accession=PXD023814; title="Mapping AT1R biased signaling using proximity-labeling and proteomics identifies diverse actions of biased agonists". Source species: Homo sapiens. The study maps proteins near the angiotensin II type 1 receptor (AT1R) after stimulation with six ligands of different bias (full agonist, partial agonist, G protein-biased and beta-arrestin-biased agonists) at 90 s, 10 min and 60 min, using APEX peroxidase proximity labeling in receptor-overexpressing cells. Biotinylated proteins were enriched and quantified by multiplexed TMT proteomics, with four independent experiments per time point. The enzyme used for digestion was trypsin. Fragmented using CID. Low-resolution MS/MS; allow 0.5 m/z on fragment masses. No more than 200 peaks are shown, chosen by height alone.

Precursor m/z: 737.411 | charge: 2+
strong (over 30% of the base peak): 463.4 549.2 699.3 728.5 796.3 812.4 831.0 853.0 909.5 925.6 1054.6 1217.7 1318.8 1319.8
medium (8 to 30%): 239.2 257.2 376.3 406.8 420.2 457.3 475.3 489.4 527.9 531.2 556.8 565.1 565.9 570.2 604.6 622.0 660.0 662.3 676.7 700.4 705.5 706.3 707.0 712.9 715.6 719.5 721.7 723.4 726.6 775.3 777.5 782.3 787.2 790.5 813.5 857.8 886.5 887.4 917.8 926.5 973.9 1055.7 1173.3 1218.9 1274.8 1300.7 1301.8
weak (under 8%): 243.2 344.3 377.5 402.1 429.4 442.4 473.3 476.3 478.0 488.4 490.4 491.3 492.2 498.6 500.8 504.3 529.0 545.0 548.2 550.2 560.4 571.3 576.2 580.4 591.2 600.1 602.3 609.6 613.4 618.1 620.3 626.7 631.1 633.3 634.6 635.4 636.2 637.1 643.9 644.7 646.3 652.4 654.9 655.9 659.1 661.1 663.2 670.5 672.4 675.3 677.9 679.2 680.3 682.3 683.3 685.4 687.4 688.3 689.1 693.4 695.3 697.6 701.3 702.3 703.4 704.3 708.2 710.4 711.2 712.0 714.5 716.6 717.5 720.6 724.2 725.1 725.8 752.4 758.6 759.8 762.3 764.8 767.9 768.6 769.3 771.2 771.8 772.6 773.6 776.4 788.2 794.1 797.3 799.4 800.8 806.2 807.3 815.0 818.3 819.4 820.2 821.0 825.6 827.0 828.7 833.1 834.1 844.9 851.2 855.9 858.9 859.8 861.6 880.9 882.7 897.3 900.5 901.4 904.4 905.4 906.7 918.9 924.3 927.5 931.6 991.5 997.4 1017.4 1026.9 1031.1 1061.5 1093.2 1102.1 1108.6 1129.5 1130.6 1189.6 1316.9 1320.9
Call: [TMT6plex]-NLLELIEYTH (confidence 0.99)
Modified residues: a TMT 6/10/11-plex tag on the N-terminus; Molecular formula: C65[13C]4H109N14[15N]O20; Monoisotopic mass: 1472.8078 Da; Explained intensity: 42%; Cleavages seen: 9 of 9; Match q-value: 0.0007; Protein: V-type proton ATPase 116 kDa subunit a 2 (ATP6V0A2, Q9Y487); Protein's organism: Homo sapiens; Peptide ends: one end was not made by the enzyme
Peak annotations: y2 = 257.2 | y3 = 420.2 | y4 = 549.2 | y5 = 662.3 | y6 = 775.3 | y7 = 904.4 | y9 = 1130.6 | y9++ = 565.9 | b2 = 457.3 | b3 = 570.2 | b4 = 699.3 | b5 = 812.4 | b6 = 925.6 | b7 = 1054.6 | b8 = 1217.7 | b9 = 1318.8 | y2-H2O = 239.2 | y4-H2O = 531.2 | y7-H2O = 886.5 | b9-H2O = 1300.7 | a2 = 429.4 | prec-H2O++ = 728.5 | y4 iso1 = 550.2 | b3 iso1 = 571.3 | y5 iso1 = 663.2 | b4 iso1 = 700.4 | y6 iso1 = 776.4 | b5 iso1 = 813.5 | b6 iso1 = 926.5 | b7 iso1 = 1055.7 | b8 iso1 = 1218.9 | b9-H2O iso1 = 1301.8 | b9 iso1 = 1319.8